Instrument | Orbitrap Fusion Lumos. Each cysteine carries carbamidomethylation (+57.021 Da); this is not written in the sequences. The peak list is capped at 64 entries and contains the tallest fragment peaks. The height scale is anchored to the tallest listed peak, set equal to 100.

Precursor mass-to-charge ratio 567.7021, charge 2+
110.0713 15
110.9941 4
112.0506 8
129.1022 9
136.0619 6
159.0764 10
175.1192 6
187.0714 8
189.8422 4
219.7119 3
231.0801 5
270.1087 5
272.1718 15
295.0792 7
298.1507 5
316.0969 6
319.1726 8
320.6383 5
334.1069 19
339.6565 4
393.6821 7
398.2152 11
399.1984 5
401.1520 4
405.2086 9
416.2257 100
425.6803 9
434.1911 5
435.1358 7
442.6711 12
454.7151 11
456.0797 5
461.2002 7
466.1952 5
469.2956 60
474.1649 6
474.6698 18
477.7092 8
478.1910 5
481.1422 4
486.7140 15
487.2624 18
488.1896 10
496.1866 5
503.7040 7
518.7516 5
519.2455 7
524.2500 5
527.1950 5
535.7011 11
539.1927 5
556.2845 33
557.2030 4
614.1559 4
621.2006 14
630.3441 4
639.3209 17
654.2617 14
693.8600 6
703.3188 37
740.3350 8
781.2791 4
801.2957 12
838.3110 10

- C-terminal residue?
  Residue: arginine (R).

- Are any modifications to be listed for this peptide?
  Yes. Reportable: oxidation on M3, oxidation on M4 and phosphorylation on S5.

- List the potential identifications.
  {"DAM[Oxidation]M[Oxidation]S[Phospho]APGSR": "very high, 99%"}

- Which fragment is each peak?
  159.0764: a2 | 175.1192: y1 | 187.0714: b2 | 270.1087: b3-CH4SO | 295.0792: internal M[Oxidation]M[Oxidation] | 316.0969: b3-H2O | 319.1726: y3 | 334.1069: b3 | 398.2152: y4-H2O | 399.1984: y4-NH3 | 401.1520: y7(2+) | 416.2257: y4 | 425.6803: y8-H3PO4(2+) | 442.6711: y8-CH4SO(2+) | 461.2002: y9-H3PO4(2+) | 474.6698: y8(2+) | 481.1422: b4 | 487.2624: y5 | 535.7011: p-CH4SO(2+) | 556.2845: y6-H3PO4 | 621.2006: b6-H3PO4 | 654.2617: y6 | 703.3188: y7-H3PO4 | 801.2957: y7

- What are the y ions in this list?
  y1, y3, y4, y5, y6, y7 and y8.

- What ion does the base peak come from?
  The ion at m/z 416.2257 is y4, corresponding to the last 4 residues (PGSR), charge 1+.

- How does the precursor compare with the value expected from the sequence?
  The m/z calculates to 567.7014, so the error is +1.2 ppm.